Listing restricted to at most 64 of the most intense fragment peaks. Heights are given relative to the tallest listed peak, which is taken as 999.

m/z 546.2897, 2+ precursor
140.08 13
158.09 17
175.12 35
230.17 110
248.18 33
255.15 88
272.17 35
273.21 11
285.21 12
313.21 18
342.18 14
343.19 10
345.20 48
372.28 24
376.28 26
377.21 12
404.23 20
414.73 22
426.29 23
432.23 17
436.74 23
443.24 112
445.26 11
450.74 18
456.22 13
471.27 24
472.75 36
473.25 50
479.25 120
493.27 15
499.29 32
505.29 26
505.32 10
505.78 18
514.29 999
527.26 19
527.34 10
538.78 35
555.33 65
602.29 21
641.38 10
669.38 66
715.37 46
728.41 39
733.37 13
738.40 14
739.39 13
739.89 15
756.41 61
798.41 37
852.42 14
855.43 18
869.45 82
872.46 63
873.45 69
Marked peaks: {"y1": 175.12, "y2": 272.17, "y4": 473.25, "y5": 602.29, "y6": 715.37, "b1": 377.21, "b4": 733.37, "y1-17": 158.09, "y2-17": 255.15, "y3-17": 342.18, "y4-17": 456.22, "b2-64": 426.29, "b3-64": 555.33, "b4-64": 669.38, "b5-64": 756.41, "precursor-64(2+)": 514.29, "tag ion": 230.17}
Putative IDs:
  [+229.1629]-M[+15.9949]LENSPR	90%
Modified residues: a TMT 6/10/11-plex tag on the N-terminus and oxidation on M1; Formula: C42[13C]4H79N12[15N]O15S; Bonds covered: 6 of 6; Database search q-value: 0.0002; Organism: Rattus norvegicus; Order not fixed by the main ion series: none

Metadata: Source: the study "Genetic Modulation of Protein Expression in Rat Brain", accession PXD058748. Derived from Rattus norvegicus. Sample conditions: material: whole brain. Digest: trypsin. Mass spectrometer: Orbitrap Fusion. Fragmentation method: HCD.